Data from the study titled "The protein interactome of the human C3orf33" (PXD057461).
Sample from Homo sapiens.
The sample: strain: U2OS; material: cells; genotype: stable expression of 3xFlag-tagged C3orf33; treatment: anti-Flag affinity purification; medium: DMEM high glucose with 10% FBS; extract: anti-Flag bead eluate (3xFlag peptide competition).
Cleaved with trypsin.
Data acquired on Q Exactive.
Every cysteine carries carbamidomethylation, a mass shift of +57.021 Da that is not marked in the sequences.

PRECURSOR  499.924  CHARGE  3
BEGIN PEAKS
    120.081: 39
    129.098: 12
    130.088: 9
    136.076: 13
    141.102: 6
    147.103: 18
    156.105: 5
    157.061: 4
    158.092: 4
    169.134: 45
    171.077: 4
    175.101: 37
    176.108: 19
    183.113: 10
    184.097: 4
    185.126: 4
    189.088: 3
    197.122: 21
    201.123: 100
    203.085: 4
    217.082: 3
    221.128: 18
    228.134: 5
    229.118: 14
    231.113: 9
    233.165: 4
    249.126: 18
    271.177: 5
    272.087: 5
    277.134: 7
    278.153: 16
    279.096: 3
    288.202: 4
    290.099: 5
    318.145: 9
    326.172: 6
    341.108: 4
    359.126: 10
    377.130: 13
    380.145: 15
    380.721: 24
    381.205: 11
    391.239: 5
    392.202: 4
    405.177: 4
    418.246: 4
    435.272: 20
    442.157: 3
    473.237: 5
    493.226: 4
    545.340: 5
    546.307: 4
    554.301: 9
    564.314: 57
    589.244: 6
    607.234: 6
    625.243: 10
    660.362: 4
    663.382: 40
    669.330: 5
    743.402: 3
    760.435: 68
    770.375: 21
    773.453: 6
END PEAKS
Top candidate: FTSSSDIPVEFIR
Estimated confidence: 0.99
Mods: none
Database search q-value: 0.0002
Species: Homo sapiens
Fragment ions: 120.08 [imm(F)], 158.09 [y1-NH3], 171.08 [internal TS-H2O], 189.09 [internal TS], 201.12 [internal DI-CO], 221.13 [a2], 229.12 [internal DI], 231.11 [b2-H2O], 249.13 [b2], 271.18 [y2-NH3], 272.09 [internal SSD-H2O], 288.20 [y2], 290.10 [internal SSD], 318.15 [b3-H2O], 326.17 [internal DIP], 377.13 [internal SSSD], 380.72 [y6(2+)], 405.18 [b4-H2O], 418.25 [y3-NH3], 435.27 [y3], 473.24 [internal PVEF], 546.31 [y4-H2O], 564.31 [y4], 607.23 [b6-H2O], 625.24 [b6], 663.38 [y5], 743.40 [y6-NH3], 760.44 [y6]